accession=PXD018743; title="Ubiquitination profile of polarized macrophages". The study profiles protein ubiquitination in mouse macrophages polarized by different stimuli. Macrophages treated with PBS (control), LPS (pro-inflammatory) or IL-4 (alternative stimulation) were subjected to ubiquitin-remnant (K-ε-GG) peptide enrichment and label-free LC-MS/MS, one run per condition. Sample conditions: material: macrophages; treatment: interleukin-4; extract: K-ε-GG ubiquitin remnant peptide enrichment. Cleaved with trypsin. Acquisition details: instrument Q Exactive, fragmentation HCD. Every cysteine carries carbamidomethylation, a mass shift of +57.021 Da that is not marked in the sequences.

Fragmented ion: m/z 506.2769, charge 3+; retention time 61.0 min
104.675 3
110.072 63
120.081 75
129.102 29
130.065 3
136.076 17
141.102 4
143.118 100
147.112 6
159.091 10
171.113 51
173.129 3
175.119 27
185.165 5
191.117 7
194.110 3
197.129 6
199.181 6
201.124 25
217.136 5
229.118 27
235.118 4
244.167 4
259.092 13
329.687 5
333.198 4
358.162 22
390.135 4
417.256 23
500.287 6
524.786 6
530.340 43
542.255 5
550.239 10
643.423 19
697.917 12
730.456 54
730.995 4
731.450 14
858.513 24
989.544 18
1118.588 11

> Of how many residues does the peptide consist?
Number of residues: 12.

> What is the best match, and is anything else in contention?
AVVEEMQSLLK(+114.04)R
Reliability: secure
Other possibilities: none

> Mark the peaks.
- a2, 143.118
- b2, 171.113
- SL-CO internal, 173.129
- y1, 175.119
- SL internal, 201.124
- VE internal, 229.118
- EE internal, 259.092
- VEE internal, 358.162
- EEM internal, 390.135
- y2, 417.256
- y3, 530.340
- y4, 643.423
- y5, 730.456
- y6, 858.513
- y8, 1118.588

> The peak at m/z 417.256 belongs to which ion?
m/z 417.256 represents y2, namely the last 2 residues (KR), charge 1+.

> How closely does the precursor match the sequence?
The m/z should be 506.2766 in theory, so the error is +0.6 ppm.